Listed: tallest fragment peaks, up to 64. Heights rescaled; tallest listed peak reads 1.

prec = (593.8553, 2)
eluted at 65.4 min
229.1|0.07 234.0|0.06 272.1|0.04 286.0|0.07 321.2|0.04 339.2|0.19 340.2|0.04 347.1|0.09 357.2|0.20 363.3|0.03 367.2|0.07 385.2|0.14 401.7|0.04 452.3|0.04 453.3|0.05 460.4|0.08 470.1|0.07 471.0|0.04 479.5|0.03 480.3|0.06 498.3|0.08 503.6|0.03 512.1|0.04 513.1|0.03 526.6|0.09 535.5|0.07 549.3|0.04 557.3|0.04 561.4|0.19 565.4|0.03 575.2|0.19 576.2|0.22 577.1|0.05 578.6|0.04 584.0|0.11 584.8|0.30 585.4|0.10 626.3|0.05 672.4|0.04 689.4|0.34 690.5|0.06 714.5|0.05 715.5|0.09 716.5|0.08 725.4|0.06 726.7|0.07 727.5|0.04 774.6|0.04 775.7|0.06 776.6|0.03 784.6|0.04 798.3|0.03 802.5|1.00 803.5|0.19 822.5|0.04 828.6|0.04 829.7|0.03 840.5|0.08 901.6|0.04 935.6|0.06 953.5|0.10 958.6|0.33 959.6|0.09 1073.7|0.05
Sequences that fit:
  LDGVLQTLLSK	99%
Modified residues: none | Formula: C53H95N13O17 | Theoretical neutral mass: 1185.6969 Da | Error: -0.7 ppm | Stretches of unproven order: S10-K11
Marked peaks: {"y7": 802.5, "y6": 689.4, "y9": 958.6, "prec-H2O++": 584.8, "a4": 357.2, "y5": 561.4, "y7 isotope": 803.5, "b4": 385.2, "b9": 953.5, "y9 isotope": 959.6, "y3": 347.1, "b5": 498.3, "y4": 460.4, "b8": 840.5, "b4-H2O": 367.2, "b2": 229.1, "y6 isotope": 690.5, "y2": 234.0, "b9-H2O": 935.6, "b5-H2O": 480.3, "b6": 626.3, "y10": 1073.7, "y7-H2O": 784.6, "y6-NH3": 672.4, "b8-H2O": 822.5, "y8": 901.6}

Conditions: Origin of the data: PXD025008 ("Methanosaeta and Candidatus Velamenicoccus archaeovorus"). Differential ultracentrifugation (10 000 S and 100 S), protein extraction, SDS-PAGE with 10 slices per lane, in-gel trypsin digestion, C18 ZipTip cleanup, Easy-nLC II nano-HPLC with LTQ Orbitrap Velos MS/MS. Experimental condition: run type: fraction series; organism: Methanosaeta and Candidatus Velamenicoccus archaeovorus (enrichment culture); material: cells; medium: methanogenic medium with limonene as carbon source; extract: 10 000 S pellet (10kS cells); fraction: gel slice 01. Protein cleavage by trypsin. Instrument: LTQ Orbitrap Velos (fragmentation by CID). Fragment masses are of low resolution, good to about 0.5 m/z.